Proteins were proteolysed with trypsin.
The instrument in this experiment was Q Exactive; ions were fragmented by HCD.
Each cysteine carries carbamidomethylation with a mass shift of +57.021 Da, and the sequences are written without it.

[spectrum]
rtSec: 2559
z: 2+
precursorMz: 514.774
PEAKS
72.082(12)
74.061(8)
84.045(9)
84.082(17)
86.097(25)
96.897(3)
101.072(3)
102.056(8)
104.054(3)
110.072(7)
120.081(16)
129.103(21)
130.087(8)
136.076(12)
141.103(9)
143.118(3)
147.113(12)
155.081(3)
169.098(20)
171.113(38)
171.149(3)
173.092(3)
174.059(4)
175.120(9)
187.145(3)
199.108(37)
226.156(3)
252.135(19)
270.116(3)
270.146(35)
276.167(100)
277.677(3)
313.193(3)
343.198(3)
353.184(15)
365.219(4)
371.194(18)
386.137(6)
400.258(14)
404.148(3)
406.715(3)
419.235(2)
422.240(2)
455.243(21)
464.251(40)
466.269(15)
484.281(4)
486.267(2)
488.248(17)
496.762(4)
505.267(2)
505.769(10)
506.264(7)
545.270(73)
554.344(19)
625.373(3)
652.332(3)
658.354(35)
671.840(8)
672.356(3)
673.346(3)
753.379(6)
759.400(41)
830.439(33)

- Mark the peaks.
  y1 +R (175.120), y2 +T (276.167), y4 +PN(+0.98) (488.248), y5 +G (545.270), y6 +L (658.354), y7 +T (759.400), y8 +A (830.439), y9²⁺ +P (464.251), b2 +TP (199.108), b3 +A (270.146), b4 +T (371.194), b5 +L (484.281), b8 +GPN(+0.98) (753.379), y8-H2O²⁺ (406.715), y9-H2O²⁺ (455.243), b3-H2O (252.135), b4-H2O (353.184), b5-H2O (466.269), a1 (74.061), a2 (171.113), a4 (343.198), prec-H2O²⁺ (505.769), prec-NH3²⁺ (506.264), internal PA-CO (141.103), internal GP (155.081), internal PA (169.098), internal AT (173.092), immonium L/I (86.097)

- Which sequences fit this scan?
  TPATLGPN(+0.98)TR [near certain]

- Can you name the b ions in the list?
  b2, b3, b4, b5 and b8.

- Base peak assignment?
  m/z 276.167 corresponds to y2, i.e. the last 2 residues (TR), charge 1+.

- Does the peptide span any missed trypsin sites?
  There are none.

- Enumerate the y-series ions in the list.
  y1, y2, y4, y5, y6, y7, y8 and y9.